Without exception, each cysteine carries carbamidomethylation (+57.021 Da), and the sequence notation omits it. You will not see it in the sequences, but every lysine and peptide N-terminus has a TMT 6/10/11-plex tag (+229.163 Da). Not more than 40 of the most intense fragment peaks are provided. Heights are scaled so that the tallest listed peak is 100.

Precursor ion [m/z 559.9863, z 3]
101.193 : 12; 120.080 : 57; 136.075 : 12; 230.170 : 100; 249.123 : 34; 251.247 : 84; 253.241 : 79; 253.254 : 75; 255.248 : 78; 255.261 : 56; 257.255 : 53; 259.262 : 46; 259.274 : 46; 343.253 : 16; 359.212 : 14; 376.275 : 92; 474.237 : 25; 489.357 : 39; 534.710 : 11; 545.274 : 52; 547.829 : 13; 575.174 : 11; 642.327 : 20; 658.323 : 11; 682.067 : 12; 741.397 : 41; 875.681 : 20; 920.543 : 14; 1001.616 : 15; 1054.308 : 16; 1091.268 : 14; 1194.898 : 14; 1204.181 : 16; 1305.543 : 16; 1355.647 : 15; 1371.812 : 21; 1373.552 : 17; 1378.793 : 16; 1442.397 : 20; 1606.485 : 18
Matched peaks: 376.275 = y(1) +K, 489.357 = y(2) +I, 359.212 = b(1) +E, 474.237 = b(2) +D, 545.274 = b(3) +A, 642.327 = b(4) +P, 741.397 = b(5) +V, 120.080 = immonium F, 230.170 = whole tag
Candidate sequences:
1. EDAPVFSDVIK: 99%
Chemical formula: C71[13C]8H126N14[15N]2O23 | Calculated mass: 1676.9391 Da | Explained intensity: 33% | Measured neutral mass: 1676.937 Da | Order not fixed by the main ion series: F6-V9

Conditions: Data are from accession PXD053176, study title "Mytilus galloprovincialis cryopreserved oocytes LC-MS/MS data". The sample material stems from Mytilus galloprovincialis. Sample details: material: oocytes; multiplexed conditions: seawater control, DMSO 1.5 M, ethylene glycol 1.5 M, each cryoprotectant with flash freezing or monitored slow freezing; fraction: 3. The proteins were cleaved with trypsin. Source instrument: LTQ Orbitrap Elite.